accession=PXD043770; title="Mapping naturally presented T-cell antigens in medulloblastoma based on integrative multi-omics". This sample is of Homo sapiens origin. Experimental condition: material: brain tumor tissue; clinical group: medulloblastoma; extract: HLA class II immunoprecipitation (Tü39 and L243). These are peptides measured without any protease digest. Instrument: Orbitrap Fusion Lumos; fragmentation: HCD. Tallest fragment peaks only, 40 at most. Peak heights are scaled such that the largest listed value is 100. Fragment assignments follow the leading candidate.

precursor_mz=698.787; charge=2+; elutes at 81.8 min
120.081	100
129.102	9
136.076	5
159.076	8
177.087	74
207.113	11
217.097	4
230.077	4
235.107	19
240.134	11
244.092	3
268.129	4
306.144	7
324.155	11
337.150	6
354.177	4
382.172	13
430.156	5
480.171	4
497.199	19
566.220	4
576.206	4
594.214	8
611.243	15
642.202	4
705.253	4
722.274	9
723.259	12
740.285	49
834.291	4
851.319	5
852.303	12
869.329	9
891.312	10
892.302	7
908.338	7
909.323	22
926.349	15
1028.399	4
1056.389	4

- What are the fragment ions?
  120.081	Imm-F
177.087	y2+
740.285	b7+
909.323	b9-NH3+
497.199	b5+
235.107	int(FS)
926.349	b9+
611.243	b6+
382.172	b4+
723.259	b7-NH3+
852.303	b8-NH3+
207.113	int(FS-CO)
324.155	y3+
240.134	a3+
869.329	b8+
722.274	b7-H2O+
159.076	y2-H2O+
594.214	b6-NH3+
908.338	b9-H2O+
306.144	y3-H2O+
430.156	int(NEEG)
851.319	b8-H2O+
354.177	a4+
480.171	b5-NH3+
268.129	b3+
230.077	int(ND)
1056.389	b10-NH3+
217.097	int(FS-H2O)
244.092	int(NE)

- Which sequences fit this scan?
  [Gln->pyro-Glu]-QGVNDNEEGFFSA
Posterior probability: 99%

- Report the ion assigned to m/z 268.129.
  The peak at m/z 268.129 is b3+: the first 3 residues (QGV), charge 1+.

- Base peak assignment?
  At m/z 120.081 the ion is Imm-F, which denotes the immonium ion of phenylalanine.

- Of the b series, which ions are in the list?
  b3, b4, b5, b6, b7, b8 and b9.

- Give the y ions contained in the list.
  y2 and y3.